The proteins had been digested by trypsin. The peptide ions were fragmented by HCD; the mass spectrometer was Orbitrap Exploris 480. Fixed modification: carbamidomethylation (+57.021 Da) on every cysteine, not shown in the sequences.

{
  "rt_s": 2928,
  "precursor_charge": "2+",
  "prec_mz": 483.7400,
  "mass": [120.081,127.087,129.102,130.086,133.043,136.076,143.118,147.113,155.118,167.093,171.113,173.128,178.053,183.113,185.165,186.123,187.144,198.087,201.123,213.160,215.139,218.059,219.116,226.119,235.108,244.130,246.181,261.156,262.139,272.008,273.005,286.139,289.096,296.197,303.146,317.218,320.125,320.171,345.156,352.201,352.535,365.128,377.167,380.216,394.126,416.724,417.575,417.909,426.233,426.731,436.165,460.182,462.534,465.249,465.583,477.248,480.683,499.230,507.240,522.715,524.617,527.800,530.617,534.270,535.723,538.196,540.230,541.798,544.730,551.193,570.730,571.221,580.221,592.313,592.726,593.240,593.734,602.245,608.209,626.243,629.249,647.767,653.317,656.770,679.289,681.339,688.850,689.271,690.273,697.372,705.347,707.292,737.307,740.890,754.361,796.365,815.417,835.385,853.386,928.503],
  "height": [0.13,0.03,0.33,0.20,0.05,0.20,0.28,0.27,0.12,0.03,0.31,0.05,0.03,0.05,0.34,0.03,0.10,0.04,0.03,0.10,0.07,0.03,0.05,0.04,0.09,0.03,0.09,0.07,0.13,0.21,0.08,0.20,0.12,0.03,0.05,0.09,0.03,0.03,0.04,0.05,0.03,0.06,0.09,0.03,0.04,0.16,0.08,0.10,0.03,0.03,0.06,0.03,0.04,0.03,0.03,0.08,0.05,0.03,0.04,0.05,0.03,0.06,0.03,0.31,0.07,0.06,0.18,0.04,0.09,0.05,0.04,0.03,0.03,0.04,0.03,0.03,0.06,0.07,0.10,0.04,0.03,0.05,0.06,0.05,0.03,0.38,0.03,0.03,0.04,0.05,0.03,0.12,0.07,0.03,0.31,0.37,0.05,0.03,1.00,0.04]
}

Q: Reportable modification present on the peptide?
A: No modification to report.

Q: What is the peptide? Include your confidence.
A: LGDFGCAVK [0.99]

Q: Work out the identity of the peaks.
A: 120.081: imm(F); 129.102: y1-18; 130.086: y1-17; 133.043: imm(C(cam)); 143.118: a2; 147.113: y1; 171.113: b2; 246.181: y2; 286.139: b3; 289.096: int(GCA); 317.218: y3; 320.125: int(GDF); 365.128: int(FGC); 436.165: int(FGCA); 477.248: y4; 534.270: y5; 681.339: y6; 796.365: y7; 853.386: y8

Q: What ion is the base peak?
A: That's y8 at m/z 853.386, in other words the last 8 residues (GDFGCAVK), charge 1+.